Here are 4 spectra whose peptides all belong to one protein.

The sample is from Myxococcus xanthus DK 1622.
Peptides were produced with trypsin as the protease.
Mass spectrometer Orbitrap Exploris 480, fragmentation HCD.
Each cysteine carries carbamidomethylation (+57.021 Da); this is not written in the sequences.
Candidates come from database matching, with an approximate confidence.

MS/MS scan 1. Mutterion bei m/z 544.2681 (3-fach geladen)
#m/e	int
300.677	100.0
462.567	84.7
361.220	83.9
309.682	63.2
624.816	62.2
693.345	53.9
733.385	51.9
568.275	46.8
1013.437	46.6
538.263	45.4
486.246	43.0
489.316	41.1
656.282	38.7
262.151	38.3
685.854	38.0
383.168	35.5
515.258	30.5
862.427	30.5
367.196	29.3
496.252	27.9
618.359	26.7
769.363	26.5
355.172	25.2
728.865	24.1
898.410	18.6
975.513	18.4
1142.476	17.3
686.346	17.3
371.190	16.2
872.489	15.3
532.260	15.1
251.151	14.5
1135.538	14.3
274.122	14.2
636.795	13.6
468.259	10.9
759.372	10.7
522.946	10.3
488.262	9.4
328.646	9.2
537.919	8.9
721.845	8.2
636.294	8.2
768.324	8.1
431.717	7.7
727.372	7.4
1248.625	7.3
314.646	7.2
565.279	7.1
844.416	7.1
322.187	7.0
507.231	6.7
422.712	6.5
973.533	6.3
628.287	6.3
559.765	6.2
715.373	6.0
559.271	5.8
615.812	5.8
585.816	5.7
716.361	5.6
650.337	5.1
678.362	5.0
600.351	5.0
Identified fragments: y_5-H2O++ = 300.68, y_11+++ = 462.57, y_3 = 361.22, y_5++ = 309.68, y_10++ = 624.82, y_11++ = 693.35, y_6 = 733.39, y_9++ = 568.28, b_9 = 1013.44, prec-H2O+++ = 538.26, y_12+++ = 486.25, y_4 = 489.32, b_6 = 656.28, y_2 = 262.15, b_4 = 383.17, y_13+++ = 515.26, y_7 = 862.43, y_6++ = 367.20, b_5 = 496.25, y_5 = 618.36, b_7 = 769.36, a_4 = 355.17, y_12++ = 728.87, b_8 = 898.41, y_8 = 975.51, b_10 = 1142.48, internal HL = 251.15, y_9 = 1135.54, internal LC = 274.12, a_5 = 468.26, y_8++ = 488.26, b_6++ = 328.65, y_7++ = 431.72, y_10 = 1248.63, y_7-H2O = 844.42, internal AHL = 322.19, y_7-H2O++ = 422.71, a_6 = 628.29, y_9-NH3++ = 559.77, y_6-H2O = 715.37, y_9-H2O++ = 559.27, y_10-H2O++ = 615.81, y_6-NH3 = 716.36, y_5-H2O = 600.35
Sequences that fit:
* SSAHLCLEDEKVSR 0.99

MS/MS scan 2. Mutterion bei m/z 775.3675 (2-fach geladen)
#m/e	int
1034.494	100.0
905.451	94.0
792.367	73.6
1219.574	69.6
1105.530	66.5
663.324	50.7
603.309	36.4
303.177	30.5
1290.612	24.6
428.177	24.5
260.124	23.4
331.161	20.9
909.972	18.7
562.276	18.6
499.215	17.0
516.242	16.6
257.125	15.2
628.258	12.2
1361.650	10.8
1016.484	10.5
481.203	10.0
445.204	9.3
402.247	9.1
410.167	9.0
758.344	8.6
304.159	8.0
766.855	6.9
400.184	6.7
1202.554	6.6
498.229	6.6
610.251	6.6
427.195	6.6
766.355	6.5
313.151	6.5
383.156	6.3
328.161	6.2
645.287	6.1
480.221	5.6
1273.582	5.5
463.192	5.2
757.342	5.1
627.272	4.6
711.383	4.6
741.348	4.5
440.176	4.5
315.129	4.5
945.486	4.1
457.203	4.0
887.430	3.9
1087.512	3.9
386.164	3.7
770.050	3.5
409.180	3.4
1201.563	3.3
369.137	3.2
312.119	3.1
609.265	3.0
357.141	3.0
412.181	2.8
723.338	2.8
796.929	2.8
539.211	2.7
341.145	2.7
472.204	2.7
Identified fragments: y_9 = 1034.49, y_8 = 905.45, y_7 = 792.37, y_11 = 1219.57, y_10 = 1105.53, y_6 = 663.32, y_3 = 303.18, y_12 = 1290.61, b_5-NH3 = 428.18, b_3 = 260.12, b_4 = 331.16, y_5 = 562.28, b_6-NH3 = 499.22, b_6 = 516.24, internal AAN = 257.13, b_7-NH3 = 628.26, y_13 = 1361.65, y_9-H2O = 1016.48, b_5 = 445.20, y_4 = 402.25, prec-NH3++ = 766.86, y_11-NH3 = 1202.55, b_6-H2O = 498.23, b_5-H2O = 427.20, prec-H2O++ = 766.36, b_4-H2O = 313.15, internal AANA = 328.16, b_7 = 645.29, y_12-NH3 = 1273.58, b_7-H2O = 627.27, b_8-NH3 = 741.35, internal NAE = 315.13, y_10-H2O = 1087.51, internal ANAE = 386.16, y_11-H2O = 1201.56, y_14-NH3++ = 723.34
Sequences that fit:
* STAANAELETCVAGR 0.99

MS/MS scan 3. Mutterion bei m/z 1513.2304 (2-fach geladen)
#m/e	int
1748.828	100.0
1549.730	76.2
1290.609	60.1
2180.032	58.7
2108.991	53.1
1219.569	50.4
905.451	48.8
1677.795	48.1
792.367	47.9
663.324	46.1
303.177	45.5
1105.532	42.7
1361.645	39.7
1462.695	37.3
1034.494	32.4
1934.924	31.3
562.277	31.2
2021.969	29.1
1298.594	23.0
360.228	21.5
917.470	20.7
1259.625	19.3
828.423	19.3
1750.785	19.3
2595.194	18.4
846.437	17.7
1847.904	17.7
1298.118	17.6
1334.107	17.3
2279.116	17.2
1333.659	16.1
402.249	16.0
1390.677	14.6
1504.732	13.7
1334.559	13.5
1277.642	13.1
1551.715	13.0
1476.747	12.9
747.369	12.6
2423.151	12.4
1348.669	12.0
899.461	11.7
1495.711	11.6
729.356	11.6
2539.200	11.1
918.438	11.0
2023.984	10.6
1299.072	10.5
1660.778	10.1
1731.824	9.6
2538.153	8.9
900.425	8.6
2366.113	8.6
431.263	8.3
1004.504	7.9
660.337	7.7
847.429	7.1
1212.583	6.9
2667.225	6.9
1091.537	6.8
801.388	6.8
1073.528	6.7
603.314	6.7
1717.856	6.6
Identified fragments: y_17 = 1748.83, y_15 = 1549.73, y_12 = 1290.61, y_22 = 2180.03, y_21 = 2108.99, y_11 = 1219.57, y_8 = 905.45, y_16 = 1677.80, y_7 = 792.37, y_6 = 663.32, y_3 = 303.18, y_10 = 1105.53, y_13 = 1361.65, y_14 = 1462.70, y_9 = 1034.49, y_19 = 1934.92, y_5 = 562.28, y_20 = 2021.97, b_3 = 360.23, b_10 = 917.47, b_14-H2O = 1259.63, b_9-H2O = 828.42, y_27 = 2595.19, b_9 = 846.44, y_18 = 1847.90, y_27++ = 1298.12, y_23 = 2279.12, y_4 = 402.25, prec-NH3++ = 1504.73, b_14 = 1277.64, b_16 = 1476.75, b_8 = 747.37, y_25 = 2423.15, b_15 = 1348.67, b_10-H2O = 899.46, b_8-H2O = 729.36, y_16-NH3 = 1660.78, y_26 = 2538.15, y_24 = 2366.11, b_4 = 431.26, b_11 = 1004.50, b_7 = 660.34, b_12 = 1091.54, b_12-H2O = 1073.53, b_6 = 603.31, b_19-H2O = 1717.86
Sequences that fit:
* FVIAGN[Deamidated]GSVASSSVAQSTAANAELETCVAGR 0.98

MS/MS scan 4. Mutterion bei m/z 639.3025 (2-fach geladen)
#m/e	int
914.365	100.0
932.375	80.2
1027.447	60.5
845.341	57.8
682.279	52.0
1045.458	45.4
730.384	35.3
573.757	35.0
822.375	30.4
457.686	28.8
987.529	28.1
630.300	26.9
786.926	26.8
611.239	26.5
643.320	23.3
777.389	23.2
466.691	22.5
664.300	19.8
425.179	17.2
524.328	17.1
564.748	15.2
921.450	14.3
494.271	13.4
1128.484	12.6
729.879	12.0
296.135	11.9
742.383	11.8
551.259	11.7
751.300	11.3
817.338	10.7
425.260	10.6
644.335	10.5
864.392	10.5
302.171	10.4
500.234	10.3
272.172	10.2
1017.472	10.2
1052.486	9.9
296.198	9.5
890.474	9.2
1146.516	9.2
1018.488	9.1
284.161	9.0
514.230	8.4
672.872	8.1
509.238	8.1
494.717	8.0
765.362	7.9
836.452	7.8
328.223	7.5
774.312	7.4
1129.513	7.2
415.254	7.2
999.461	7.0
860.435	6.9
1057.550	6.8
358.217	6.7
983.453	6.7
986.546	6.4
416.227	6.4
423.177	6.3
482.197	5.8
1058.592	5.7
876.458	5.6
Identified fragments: b_9-H2O = 914.37, b_9 = 932.38, b_10-H2O = 1027.45, b_8 = 845.34, b_7 = 682.28, b_10 = 1045.46, b_11++ = 573.76, b_9-H2O++ = 457.69, prec-H2O++ = 630.30, b_6 = 611.24, b_9++ = 466.69, b_4 = 425.18, b_11-H2O++ = 564.75, b_3 = 296.14, y_10-H2O++ = 551.26, internal SLT = 302.17, b_11 = 1146.52, internal SLT-H2O = 284.16, b_10-H2O++ = 514.23, y_3-H2O = 328.22, y_4-H2O = 415.25, b_8++ = 423.18, b_5 = 482.20
Sequences that fit:
* ASHEGEAYSLTL 0.99

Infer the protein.
FHA domain/TonB domain protein (MXAN_4867, Q1D2U8).

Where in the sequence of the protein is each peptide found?
SSAHLCLEDEKVSR (32-45), ASHEGEAYSLTL (280-291), FVIAGNGSVASSSVAQSTAANAELETCVAGR (582-612), STAANAELETCVAGR (598-612).

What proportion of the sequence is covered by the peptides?
The sequence coverage is 57 of 640 residues, equal to 9%.